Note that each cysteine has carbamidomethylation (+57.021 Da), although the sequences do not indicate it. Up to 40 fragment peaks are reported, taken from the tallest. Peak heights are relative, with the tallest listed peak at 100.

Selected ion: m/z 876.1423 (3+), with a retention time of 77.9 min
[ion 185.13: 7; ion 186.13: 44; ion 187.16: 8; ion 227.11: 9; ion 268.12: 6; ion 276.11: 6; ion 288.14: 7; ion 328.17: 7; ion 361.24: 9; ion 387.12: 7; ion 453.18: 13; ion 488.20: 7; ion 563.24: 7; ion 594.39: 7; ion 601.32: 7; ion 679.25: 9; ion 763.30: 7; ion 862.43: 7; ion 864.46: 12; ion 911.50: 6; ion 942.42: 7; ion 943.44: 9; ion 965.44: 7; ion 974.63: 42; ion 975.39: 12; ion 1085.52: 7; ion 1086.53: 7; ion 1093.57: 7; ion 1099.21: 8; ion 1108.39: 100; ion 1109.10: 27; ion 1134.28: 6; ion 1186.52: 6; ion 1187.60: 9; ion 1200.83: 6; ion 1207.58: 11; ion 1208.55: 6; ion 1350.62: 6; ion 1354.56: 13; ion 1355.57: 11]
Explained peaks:
361.24  y3
563.24  y5
763.30  y7
864.46  y8
1207.58  y11
1354.56  y12
974.63  y18 2+
1108.39  y21 2+
1200.83  y23 2+
227.11  b2
679.25  b7
965.44  y18-H2O 2+
1099.21  y21-H2O 2+
1208.55  y11 isotope
1355.57  y12 isotope
Likeliest peptide: [Formyl]-VVGKPGIPTGPIKFDEVTAEAMTLK
P(correct): 35%

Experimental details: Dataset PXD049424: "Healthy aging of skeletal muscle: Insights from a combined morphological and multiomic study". Material from Homo sapiens was analysed. Conditions of this sample: material: skeletal muscle biopsy; clinical group: healthy (no neuromuscular disorder); extract: whole tissue protein lysate, tryptic digest. Enzymatic digestion was performed using trypsin. MS2 spectra: HCD, acquired on Orbitrap Fusion Lumos. Low-resolution MS/MS; allow 0.5 m/z on fragment masses.